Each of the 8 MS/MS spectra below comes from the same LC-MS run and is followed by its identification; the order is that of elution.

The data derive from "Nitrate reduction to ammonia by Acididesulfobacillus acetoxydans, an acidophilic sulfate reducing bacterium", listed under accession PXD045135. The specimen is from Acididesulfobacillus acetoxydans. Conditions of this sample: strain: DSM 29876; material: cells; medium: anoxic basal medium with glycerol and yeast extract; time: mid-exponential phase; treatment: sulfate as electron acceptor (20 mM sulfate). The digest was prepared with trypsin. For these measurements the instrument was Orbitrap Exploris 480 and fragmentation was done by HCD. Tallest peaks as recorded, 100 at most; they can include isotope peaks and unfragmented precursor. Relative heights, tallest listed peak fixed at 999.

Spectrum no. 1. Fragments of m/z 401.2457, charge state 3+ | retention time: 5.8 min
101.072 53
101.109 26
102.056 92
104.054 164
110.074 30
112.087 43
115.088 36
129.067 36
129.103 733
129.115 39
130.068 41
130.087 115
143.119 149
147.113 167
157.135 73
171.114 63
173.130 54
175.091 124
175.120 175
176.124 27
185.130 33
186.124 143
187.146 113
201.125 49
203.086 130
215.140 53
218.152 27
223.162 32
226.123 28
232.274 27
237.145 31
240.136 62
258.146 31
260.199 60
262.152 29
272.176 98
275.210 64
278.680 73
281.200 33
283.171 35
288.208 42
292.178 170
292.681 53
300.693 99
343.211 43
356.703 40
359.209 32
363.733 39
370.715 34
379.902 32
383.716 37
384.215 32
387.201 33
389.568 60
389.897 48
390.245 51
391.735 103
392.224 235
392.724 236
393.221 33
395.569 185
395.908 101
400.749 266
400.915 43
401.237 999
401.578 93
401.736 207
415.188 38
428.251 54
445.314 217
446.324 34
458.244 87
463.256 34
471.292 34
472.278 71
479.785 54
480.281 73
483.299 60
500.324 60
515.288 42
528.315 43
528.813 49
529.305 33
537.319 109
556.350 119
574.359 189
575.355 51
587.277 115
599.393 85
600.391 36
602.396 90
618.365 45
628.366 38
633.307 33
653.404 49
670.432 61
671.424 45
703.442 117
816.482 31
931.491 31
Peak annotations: 147.113 is y1 +K; 260.199 is y2 +I; 445.314 is y4 +GK; 223.162 is y4++; 574.359 is y5 +E; 816.482 is y7 +EL; 537.319 is y9++ +KE; 129.103 is b2++ +KK; 515.288 is b4 +EE; 258.146 is b4++; 628.366 is b5 +L; 528.315 is b9++; 130.087 is y1-NH3; 556.350 is y5-H2O; 278.680 is y5-H2O++; 528.813 is y9-NH3++; 463.256 is b8-NH3++; 101.109 is a1; 395.569 is p-NH3+++; 428.251 is int LEGK; 102.056 is imm. E
Candidate sequences:
  KKEELEGKIK	very strong
Mods: none | Molecular formula: C53H96N14O17 | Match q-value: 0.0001 | Order not fixed by the main ion series: G7-K8

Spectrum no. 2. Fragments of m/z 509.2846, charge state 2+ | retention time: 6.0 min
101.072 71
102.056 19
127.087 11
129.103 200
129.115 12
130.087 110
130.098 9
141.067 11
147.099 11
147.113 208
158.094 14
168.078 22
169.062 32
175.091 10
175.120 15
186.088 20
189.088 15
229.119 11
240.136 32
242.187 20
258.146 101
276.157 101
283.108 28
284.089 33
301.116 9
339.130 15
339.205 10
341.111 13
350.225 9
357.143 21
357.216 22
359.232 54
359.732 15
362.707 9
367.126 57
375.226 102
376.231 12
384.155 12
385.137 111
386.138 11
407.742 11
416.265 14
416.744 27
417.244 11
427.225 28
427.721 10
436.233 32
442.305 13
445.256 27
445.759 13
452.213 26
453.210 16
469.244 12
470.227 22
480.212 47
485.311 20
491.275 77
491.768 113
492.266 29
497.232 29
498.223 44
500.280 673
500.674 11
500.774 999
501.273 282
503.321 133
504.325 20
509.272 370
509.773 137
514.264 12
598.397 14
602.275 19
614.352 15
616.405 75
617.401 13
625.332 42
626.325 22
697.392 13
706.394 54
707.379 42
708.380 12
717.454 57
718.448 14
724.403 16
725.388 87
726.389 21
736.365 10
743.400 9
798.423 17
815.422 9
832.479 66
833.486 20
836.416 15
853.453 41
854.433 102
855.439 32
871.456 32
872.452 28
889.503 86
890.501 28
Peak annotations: 147.113 is y1 +K; 276.157 is y2 +E; 375.226 is y3 +V; 503.321 is y4 +K; 616.405 is y5 +L; 717.454 is y6 +T; 359.232 is y6++; 832.479 is y7 +D; 416.744 is y7++; 889.503 is y8 +G; 445.256 is y8++; 186.088 is b2 +QG; 301.116 is b3 +D; 871.456 is b8; 436.233 is b8++; 129.103 is y1-H2O; 130.087 is y1-NH3; 258.146 is y2-H2O; 357.216 is y3-H2O; 485.311 is y4-H2O; 598.397 is y5-H2O; 350.225 is y6-H2O++; 407.742 is y7-H2O++; 168.078 is b2-H2O; 169.062 is b2-NH3; 283.108 is b3-H2O; 284.089 is b3-NH3; 384.155 is b4-H2O; 385.137 is b4-NH3; 498.223 is b5-NH3; 625.332 is b6-H2O; 724.403 is b7-H2O; 725.388 is b7-NH3; 362.707 is b7-H2O++; 853.453 is b8-H2O; 854.433 is b8-NH3; 427.225 is b8-H2O++; 427.721 is b8-NH3++; 101.072 is a1; 158.094 is a2; 500.280 is p-H2O++; 500.774 is p-NH3++; 229.119 is int VE; 242.187 is int LK; 442.305 is int TLKV; 102.056 is imm. E; 359.732 is y6++ isotope; 376.231 is y3 isotope; 386.138 is b4-NH3 isotope; 417.244 is y7++ isotope; 445.759 is y8++ isotope; 501.273 is p-NH3++ isotope; 504.325 is y4 isotope; 726.389 is b7-NH3 isotope; 833.486 is y7 isotope; 855.439 is b8-NH3 isotope; 872.452 is b8 isotope; 890.501 is y8 isotope
Candidate sequences:
  QGDTLKVEK	very strong
Mods: none | Molecular formula: C43H76N12O16 | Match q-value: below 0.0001 | Order not fixed by the main ion series: none

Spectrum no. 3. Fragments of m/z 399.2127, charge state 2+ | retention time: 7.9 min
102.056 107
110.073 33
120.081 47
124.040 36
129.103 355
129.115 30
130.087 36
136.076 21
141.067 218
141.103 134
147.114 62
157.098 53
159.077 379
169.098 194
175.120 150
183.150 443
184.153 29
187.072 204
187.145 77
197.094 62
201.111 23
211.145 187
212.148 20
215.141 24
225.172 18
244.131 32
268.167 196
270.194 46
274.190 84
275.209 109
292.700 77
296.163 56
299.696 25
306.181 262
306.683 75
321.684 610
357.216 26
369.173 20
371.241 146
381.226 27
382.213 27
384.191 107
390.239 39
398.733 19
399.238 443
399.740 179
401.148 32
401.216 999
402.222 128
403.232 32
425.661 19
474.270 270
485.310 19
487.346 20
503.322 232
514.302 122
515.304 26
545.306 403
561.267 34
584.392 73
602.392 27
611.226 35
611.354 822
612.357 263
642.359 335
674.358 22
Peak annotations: 175.120 is y1 +R; 401.216 is y3 +PE; 514.302 is y4 +L; 611.354 is y5 +P; 306.181 is y5++; 187.072 is b2 +GE; 384.191 is y3-NH3; 159.077 is a2; 102.056 is imm. E; 129.115 is imm. R; 306.683 is y5++ isotope; 402.222 is y3 isotope; 515.304 is y4 isotope; 612.357 is y5 isotope
Candidate sequences:
  GEPLPER	strong
Mods: none | Molecular formula: C34H56N10O12 | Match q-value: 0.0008 | Order not fixed by the main ion series: G1-E2, P5-E6

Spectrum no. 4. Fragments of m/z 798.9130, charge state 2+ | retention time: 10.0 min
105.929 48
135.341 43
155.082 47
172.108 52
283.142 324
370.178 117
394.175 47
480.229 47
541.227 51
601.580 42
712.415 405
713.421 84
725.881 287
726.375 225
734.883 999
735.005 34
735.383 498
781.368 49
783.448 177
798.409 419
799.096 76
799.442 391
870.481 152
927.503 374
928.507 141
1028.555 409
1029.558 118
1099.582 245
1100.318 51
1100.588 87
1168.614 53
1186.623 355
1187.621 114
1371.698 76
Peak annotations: 712.415 is y7; 783.448 is y8 +A; 870.481 is y9 +S; 927.503 is y10 +G; 1028.555 is y11 +T; 1099.582 is y12 +A; 1186.623 is y13 +S; 1371.698 is y15 +GQ; 734.883 is y16++ +P; 283.142 is b4; 1168.614 is y13-H2O; 725.881 is y16-H2O++; 394.175 is b5-NH3; 480.229 is b6-H2O; 155.082 is int PG; 713.421 is y7 isotope; 735.383 is y16++ isotope; 928.507 is y10 isotope; 1029.558 is y11 isotope; 1100.588 is y12 isotope; 1187.621 is y13 isotope
Candidate sequences:
  GAPGQSATGSAPAAQGIR	very strong
Mods: none | Molecular formula: C65H109N23O24 | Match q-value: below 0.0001 | Order not fixed by the main ion series: G1-A2, P12-R18

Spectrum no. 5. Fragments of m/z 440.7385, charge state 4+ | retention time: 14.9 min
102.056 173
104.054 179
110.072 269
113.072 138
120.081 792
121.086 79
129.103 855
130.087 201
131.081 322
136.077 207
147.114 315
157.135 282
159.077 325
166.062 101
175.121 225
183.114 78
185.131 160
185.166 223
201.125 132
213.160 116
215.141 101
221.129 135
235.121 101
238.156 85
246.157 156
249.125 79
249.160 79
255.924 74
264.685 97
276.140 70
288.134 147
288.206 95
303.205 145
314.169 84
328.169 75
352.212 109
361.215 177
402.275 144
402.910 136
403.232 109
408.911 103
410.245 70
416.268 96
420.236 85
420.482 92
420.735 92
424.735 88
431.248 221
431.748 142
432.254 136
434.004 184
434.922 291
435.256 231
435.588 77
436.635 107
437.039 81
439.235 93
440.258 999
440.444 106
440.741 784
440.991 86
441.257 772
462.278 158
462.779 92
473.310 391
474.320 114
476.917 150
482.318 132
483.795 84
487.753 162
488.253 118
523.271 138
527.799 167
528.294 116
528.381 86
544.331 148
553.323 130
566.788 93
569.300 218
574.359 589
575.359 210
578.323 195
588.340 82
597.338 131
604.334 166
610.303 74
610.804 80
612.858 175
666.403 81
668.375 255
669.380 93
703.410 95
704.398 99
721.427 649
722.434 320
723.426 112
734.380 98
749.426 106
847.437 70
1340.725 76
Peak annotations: 175.121 is y1 +R; 288.206 is y2 +I; 416.268 is y3 +Q; 553.323 is y4 +H; 666.403 is y5 +I; 462.278 is y7++ +KE; 527.799 is y8++ +M; 578.323 is y9++ +T; 276.140 is b2 +M[Oxidation]K; 440.741 is p++++; 102.056 is imm. E; 104.054 is imm. M; 110.072 is imm. H; 440.991 is p++++ isotope; 462.779 is y7++ isotope
Candidate sequences:
  M[Oxidation]KESLTMKEIHQIR	strong
Mods: oxidation on M1 | Molecular formula: C74H130N22O23S2 | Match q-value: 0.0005 | Order not fixed by the main ion series: M1-K2, E3-L5, K8-E9
Another precursor seems to contribute: GTFTAVGVK (2+), giving 147.114 is y1; 159.077 is b2; 303.205 is y3; 402.275 is y4; 473.310 is y5; 574.359 is y6; 721.427 is y7

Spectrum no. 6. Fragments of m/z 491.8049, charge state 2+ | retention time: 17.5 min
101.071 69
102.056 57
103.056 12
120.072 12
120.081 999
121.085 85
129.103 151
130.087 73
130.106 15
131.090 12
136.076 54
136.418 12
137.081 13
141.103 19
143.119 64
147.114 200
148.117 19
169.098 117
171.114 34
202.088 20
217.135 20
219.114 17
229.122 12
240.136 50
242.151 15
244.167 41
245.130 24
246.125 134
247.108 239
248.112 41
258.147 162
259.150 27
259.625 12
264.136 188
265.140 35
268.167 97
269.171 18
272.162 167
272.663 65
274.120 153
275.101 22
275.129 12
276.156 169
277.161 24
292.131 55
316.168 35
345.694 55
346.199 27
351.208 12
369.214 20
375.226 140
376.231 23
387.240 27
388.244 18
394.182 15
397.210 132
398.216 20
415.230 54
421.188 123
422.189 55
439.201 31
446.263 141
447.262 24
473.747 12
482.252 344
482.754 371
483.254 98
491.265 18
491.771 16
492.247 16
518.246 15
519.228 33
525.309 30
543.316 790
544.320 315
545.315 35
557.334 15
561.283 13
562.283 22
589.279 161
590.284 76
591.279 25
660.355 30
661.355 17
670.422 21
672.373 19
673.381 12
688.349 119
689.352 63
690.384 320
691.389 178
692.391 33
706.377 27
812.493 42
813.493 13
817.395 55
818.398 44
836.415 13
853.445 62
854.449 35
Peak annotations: 147.114 is y1 +K; 244.167 is y2 +P; 557.334 is y5 +VVD; 670.422 is y6 +L; 812.493 is y8 +AA; 171.114 is b2 +AV; 242.151 is b3 +A; 129.103 is y1-H2O; 130.087 is y1-NH3; 143.119 is a2; 130.106 is y1-H2O isotope; 131.090 is y1-NH3 isotope; 148.117 is y1 isotope; 813.493 is y8 isotope
Candidate sequences:
  AVAALVVDPK	strong
Mods: none | Molecular formula: C45H79N11O13 | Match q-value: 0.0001 | Order not fixed by the main ion series: A1-V2, V6-D8
Another precursor seems to contribute: QYFPAVEK (2+), giving 276.156 is y2; 292.131 is b2; 375.226 is y3; 439.201 is b3; 446.263 is y4; 543.316 is y5; 690.384 is y6

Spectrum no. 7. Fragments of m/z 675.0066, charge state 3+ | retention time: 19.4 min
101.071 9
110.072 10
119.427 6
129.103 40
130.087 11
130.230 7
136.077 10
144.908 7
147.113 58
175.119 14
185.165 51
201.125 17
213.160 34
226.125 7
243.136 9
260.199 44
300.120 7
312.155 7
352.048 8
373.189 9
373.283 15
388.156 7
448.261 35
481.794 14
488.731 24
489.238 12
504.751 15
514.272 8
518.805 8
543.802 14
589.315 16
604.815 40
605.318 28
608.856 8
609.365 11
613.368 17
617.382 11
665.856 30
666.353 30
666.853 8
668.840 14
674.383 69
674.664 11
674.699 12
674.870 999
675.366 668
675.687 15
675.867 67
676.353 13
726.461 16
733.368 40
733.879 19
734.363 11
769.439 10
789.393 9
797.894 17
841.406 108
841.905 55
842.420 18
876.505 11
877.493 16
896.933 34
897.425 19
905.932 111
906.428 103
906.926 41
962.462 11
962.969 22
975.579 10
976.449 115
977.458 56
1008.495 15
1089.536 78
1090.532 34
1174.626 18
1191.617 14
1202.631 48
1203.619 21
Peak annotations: 175.119 is y1 +R; 604.815 is y11++; 668.840 is y12++ +Q; 733.368 is y13++ +E; 797.894 is y14++ +E; 841.406 is y15++ +S; 905.932 is y16++ +E; 962.462 is y17++ +L; 213.160 is b2 +VL; 1191.617 is y11-NH3; 896.933 is y16-H2O++; 185.165 is a2; 101.071 is imm. Q; 136.077 is imm. Y; 605.318 is y11++ isotope; 841.905 is y15++ isotope; 906.428 is y16++ isotope; 906.926 is y16++ 2nd isotope; 962.969 is y17++ isotope
Candidate sequences:
  VLESEEQPAYTGMIGSRR	strong
Mods: none | Molecular formula: C85H139N25O30S | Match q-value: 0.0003 | Order not fixed by the main ion series: P8-R17

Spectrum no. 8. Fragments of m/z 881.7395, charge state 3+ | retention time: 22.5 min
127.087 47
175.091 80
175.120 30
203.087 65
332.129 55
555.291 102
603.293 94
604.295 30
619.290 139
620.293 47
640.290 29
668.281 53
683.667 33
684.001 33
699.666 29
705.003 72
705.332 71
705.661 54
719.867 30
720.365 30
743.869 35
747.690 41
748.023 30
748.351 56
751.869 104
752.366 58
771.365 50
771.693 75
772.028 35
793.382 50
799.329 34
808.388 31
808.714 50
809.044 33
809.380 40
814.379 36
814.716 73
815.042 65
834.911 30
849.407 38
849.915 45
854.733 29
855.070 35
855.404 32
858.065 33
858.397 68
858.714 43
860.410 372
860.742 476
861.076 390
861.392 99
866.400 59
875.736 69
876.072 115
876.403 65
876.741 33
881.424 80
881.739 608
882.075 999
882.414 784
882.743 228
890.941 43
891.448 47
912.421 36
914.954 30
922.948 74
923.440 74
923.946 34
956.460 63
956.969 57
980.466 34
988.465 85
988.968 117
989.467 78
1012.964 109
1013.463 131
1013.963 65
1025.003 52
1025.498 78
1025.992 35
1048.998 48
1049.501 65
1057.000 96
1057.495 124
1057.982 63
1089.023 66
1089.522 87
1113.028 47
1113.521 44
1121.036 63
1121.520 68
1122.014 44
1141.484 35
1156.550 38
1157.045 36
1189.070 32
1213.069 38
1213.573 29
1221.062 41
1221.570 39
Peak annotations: 175.120 is y1 +R; 619.290 is y5; 751.869 is y12++; 866.400 is y14++ +ND; 922.948 is y15++ +I; 988.465 is y16++ +M; 1057.000 is y17++ +H; 1121.036 is y19++ +GA; 1156.550 is y20++ +A; 771.365 is y20+++; 1221.062 is y21++ +E; 814.379 is y21+++; 858.065 is y22+++ +M; 203.087 is b2 +AM; 332.129 is b3 +E; 668.281 is b7; 799.329 is b8 +M; 912.421 is b9 +I; 1141.484 is b11 +ND; 1012.964 is b18++; 555.291 is y5-CH4SO; 719.867 is y12-CH4SO++; 890.941 is y15-CH4SO++; 1025.003 is y17-CH4SO++; 1089.023 is y19-CH4SO++; 1189.070 is y21-CH4SO++; 175.091 is a2; 640.290 is a7; 860.410 is p-CH4SO+++; 875.736 is p-H2O+++; 881.739 is p+++; 620.293 is y5 isotope; 720.365 is y12-CH4SO++ isotope; 752.366 is y12++ isotope; 771.693 is y20+++ isotope; 772.028 is y20+++ 2nd isotope; 814.716 is y21+++ isotope; 858.397 is y22+++ isotope; 860.742 is p-CH4SO+++ isotope; 861.076 is p-CH4SO+++ 2nd isotope; 876.072 is p-H2O+++ isotope; 876.403 is p-H2O+++ 2nd isotope; 876.741 is p-H2O+++ 3rd isotope; 882.075 is p+++ isotope; 882.414 is p+++ 2nd isotope; 882.743 is p+++ 3rd isotope; 891.448 is y15-CH4SO++ isotope; 988.968 is y16++ isotope; 989.467 is y16++ 2nd isotope; 1013.463 is b18++ isotope; 1013.963 is b18++ 2nd isotope; 1025.498 is y17-CH4SO++ isotope; 1025.992 is y17-CH4SO++ 2nd isotope; 1057.495 is y17++ isotope; 1089.522 is y19-CH4SO++ isotope; 1157.045 is y20++ isotope; 1221.570 is y21++ isotope
Candidate sequences:
  AMEAGAHMINDQWGLQRDPEM[Oxidation]AR	very strong
Mods: oxidation on M21 | Molecular formula: C109H171N35O36S3 | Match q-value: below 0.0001 | Order not fixed by the main ion series: G5-A6, N10-D11, Q12-D18, P19-A22